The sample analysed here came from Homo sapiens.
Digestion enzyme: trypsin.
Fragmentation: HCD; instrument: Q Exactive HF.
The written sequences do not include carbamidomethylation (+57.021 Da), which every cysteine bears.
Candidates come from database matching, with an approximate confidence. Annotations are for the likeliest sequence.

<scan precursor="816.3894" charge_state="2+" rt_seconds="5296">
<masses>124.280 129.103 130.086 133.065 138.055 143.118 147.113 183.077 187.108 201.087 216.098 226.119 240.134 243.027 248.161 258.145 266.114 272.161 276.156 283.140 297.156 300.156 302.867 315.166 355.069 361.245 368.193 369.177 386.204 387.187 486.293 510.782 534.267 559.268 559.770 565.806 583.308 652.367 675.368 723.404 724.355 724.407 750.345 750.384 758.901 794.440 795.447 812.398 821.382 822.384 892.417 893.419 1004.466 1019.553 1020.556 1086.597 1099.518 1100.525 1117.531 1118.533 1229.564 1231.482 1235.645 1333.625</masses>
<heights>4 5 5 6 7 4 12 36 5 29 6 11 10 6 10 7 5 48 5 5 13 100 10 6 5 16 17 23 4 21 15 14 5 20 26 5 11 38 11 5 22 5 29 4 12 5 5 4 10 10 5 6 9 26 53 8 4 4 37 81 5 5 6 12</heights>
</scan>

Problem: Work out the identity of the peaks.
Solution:
147.113 → y1 +K
276.156 → y2 +E
486.293 → y4 +PL
750.345 → y6 +PS[Phospho]
821.382 → y7 +A
892.417 → y8 +A
1117.531 → y10 +PQ
559.268 → y10++
201.087 → b2 +[Acetyl]-SA
300.156 → b3 +V
387.187 → b4 +S
129.103 → y1-H2O
130.086 → y1-NH3
258.145 → y2-H2O
652.367 → y6-H3PO4
723.404 → y7-H3PO4
794.440 → y8-H3PO4
1019.553 → y10-H3PO4
1099.518 → y10-H2O
183.077 → b2-H2O
369.177 → b4-H2O
272.161 → a3
187.108 → int. VS
216.098 → int. SQ
226.119 → int. QP
240.134 → int. AAP
297.156 → int. PQA
315.166 → int. VSQ
368.193 → int. PQAA
386.204 → int. AVSQ
559.770 → y10++ iso1
795.447 → y8-H3PO4 iso1
822.384 → y7 iso1
1100.525 → y10-H2O iso1

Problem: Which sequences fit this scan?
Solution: [Acetyl]-SAVSQPQAAPS[Phospho]PLEK (0.99)

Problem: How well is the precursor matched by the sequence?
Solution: The theoretical m/z is 816.3875, which gives an error of +2.4 ppm.

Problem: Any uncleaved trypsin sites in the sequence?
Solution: None were missed.

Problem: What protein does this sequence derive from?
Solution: Actin-binding LIM protein 2 (ABLIM2, Q6H8Q1), residues 2 to 16.

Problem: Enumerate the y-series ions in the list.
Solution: y1, y2, y4, y6, y7, y8 and y10.